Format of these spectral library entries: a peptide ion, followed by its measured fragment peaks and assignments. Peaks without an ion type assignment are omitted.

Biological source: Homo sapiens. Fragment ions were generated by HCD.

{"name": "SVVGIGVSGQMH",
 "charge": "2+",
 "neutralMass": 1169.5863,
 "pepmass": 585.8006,
 "mz": [110.072, 129.102, 143.118, 156.077, 157.097, 159.113, 171.113, 187.108, 226.118, 228.134, 244.129, 268.164, 269.106, 270.180, 273.119, 286.176, 287.117, 315.201, 325.187, 327.202, 343.197, 357.212, 397.165, 398.149, 414.706, 415.175, 428.287, 438.269, 456.281, 472.197, 483.744, 492.749, 495.297, 513.305, 541.218, 559.229, 658.297, 697.308, 715.318, 828.401, 885.423, 984.490],
 "h": [0.04, 0.03, 0.05, 0.23, 0.04, 0.60, 0.04, 0.65, 0.04, 0.03, 0.05, 0.05, 0.03, 0.05, 0.07, 0.10, 0.20, 0.05, 0.18, 0.06, 0.36, 0.03, 0.03, 0.03, 0.04, 0.04, 0.09, 0.04, 0.03, 0.16, 0.05, 0.04, 0.06, 0.02, 0.03, 0.49, 0.18, 0.03, 1.00, 0.14, 0.50, 0.21],
 "assignment": ["Imm-H", "internal VG-CO", "internal GI-CO", "y1", "internal VG", "a2", "internal GI", "b2", "internal GVS-H2O", "internal GIG", "internal GVS", "b3-H2O", "y2-H2O", "internal VGI", "internal SGQ", "b3", "y2", "a4", "b4-H2O", "internal VGIG", "b4", "internal IGVS", "y3-H2O", "y3-NH3", "y8++", "y3", "a5", "b5-H2O", "b5", "y4", "y10-H2O++", "y10++", "b6-H2O", "b6", "y5-H2O", "y5", "y6", "y7-H2O", "y7", "y8", "y9", "y10"]}
Conf.: almost certain, 99%

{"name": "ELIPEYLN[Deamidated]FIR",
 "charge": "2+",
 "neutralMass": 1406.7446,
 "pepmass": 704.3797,
 "mz": [102.055, 120.081, 136.075, 175.119, 183.149, 199.107, 201.123, 211.144, 215.139, 225.123, 227.102, 229.117, 243.133, 288.202, 293.113, 338.208, 340.186, 356.218, 390.166, 435.271, 503.251, 517.770, 526.774, 532.287, 533.275, 550.298, 583.316, 618.276, 663.383, 826.445, 955.487, 1034.532, 1035.517, 1052.540, 1165.620],
 "h": [0.09, 0.08, 0.10, 0.11, 0.05, 0.17, 0.03, 0.03, 0.65, 0.15, 0.29, 0.02, 0.86, 0.03, 0.02, 0.02, 0.02, 0.04, 0.13, 0.54, 0.03, 0.02, 0.34, 0.02, 0.02, 0.26, 0.02, 0.02, 0.11, 0.31, 0.14, 0.02, 0.02, 1.00, 0.04],
 "assignment": ["a1", "Imm-F", "Imm-Y", "y1", "internal IP-CO", "internal PE-CO", "internal LN[Deamidated]-CO", "internal IP", "a2", "b2-H2O", "internal PE", "internal LN[Deamidated]", "b2", "y2", "internal EY", "b3-H2O", "internal IPE", "b3", "internal PEY", "y3", "internal IPEY", "y8-H2O++", "y8++", "y4-H2O", "y4-NH3", "y4", "y9++", "internal PEYLN[Deamidated]", "y5", "y6", "y7", "y8-H2O", "y8-NH3", "y8", "y9"]}
Conf.: almost certain, 99%

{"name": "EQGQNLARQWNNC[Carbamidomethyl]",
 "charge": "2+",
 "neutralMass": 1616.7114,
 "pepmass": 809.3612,
 "mz": [101.071, 102.055, 133.042, 179.048, 229.092, 240.096, 258.107, 276.062, 293.090, 297.118, 314.143, 390.105, 407.132, 425.172, 539.219, 540.201, 652.289, 723.340, 800.847, 860.340, 877.363, 880.421, 897.450, 931.369, 948.408, 1007.492, 1025.508, 1061.489, 1158.506, 1175.520, 1183.591, 1193.561, 1211.577, 1325.620, 1343.568, 1360.623],
 "h": [0.13, 0.11, 0.40, 0.68, 0.14, 1.00, 0.15, 0.42, 0.73, 0.14, 0.37, 0.36, 0.47, 0.12, 0.15, 0.12, 0.30, 0.13, 0.16, 0.18, 0.60, 0.15, 0.19, 0.38, 0.79, 0.17, 0.15, 0.18, 0.16, 0.49, 0.17, 0.14, 0.48, 0.21, 0.13, 0.64],
 "assignment": ["Imm-Q", "a1", "Imm-C(cam)", "y1", "internal NN", "b2-H2O", "b2", "y2-NH3", "y2", "b3-H2O", "internal QGQ", "y3-NH3", "y3", "b4-H2O", "b5-H2O", "b5-NH3", "y10++", "b7-H2O", "prec-NH3++", "y6-NH3", "y6", "b8-NH3", "b8", "y7-NH3", "y7", "b9-H2O", "b9", "y8", "y9-NH3", "y9", "a10", "b10-H2O", "b10", "b11", "y11-NH3", "y11"]}
Conf.: almost certain, 99%

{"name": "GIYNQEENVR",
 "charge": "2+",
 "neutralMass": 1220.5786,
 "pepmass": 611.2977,
 "mz": [86.097, 87.056, 101.072, 102.055, 136.076, 143.118, 158.093, 171.113, 175.119, 243.109, 250.119, 259.091, 274.188, 278.114, 334.177, 371.205, 378.686, 388.231, 499.260, 517.275, 628.308, 629.297, 646.317, 756.368, 757.350, 774.377, 871.393, 888.420, 1034.455, 1051.483],
 "h": [0.14, 0.03, 0.03, 0.03, 1.00, 0.38, 0.01, 0.09, 0.16, 0.03, 0.19, 0.02, 0.05, 0.14, 0.01, 0.02, 0.03, 0.11, 0.02, 0.19, 0.04, 0.01, 0.25, 0.04, 0.08, 0.20, 0.08, 0.28, 0.03, 0.14],
 "assignment": ["Imm-L/I", "Imm-N", "Imm-Q", "Imm-E", "Imm-Y", "a2", "y1-NH3", "b2", "y1", "internal NQ", "internal YN-CO", "internal EE", "y2", "internal YN", "b3", "y3-NH3", "y6-H2O++", "y3", "y4-H2O", "y4", "y5-H2O", "y5-NH3", "y5", "y6-H2O", "y6-NH3", "y6", "y7-NH3", "y7", "y8-NH3", "y8"]}
Conf.: almost certain, 99%

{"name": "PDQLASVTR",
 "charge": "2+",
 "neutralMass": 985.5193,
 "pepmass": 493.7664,
 "mz": [175.119, 185.092, 201.123, 213.087, 242.149, 244.092, 259.139, 276.166, 313.150, 323.134, 341.145, 357.175, 375.235, 378.721, 426.234, 445.241, 454.229, 462.266, 484.760, 485.254, 497.270, 515.290, 525.268, 533.303, 646.387, 756.438, 757.415, 774.445, 872.442, 889.471],
 "h": [0.11, 0.25, 0.04, 0.39, 0.02, 0.05, 0.06, 0.08, 0.07, 0.03, 0.62, 0.03, 0.09, 0.13, 0.09, 0.03, 0.11, 0.42, 0.03, 0.10, 0.05, 0.03, 0.04, 1.00, 0.63, 0.03, 0.18, 0.62, 0.07, 0.75],
 "assignment": ["y1", "a2", "internal VT", "b2", "internal QL", "internal DQ", "y2-NH3", "y2", "a3", "b3-H2O", "b3", "internal DQL", "y3", "y7-H2O++", "a4", "y8++", "b4", "y4", "prec-H2O++", "prec-NH3++", "a5", "y5-H2O", "b5", "y5", "y6", "y7-H2O", "y7-NH3", "y7", "y8-NH3", "y8"]}
Conf.: almost certain, 99%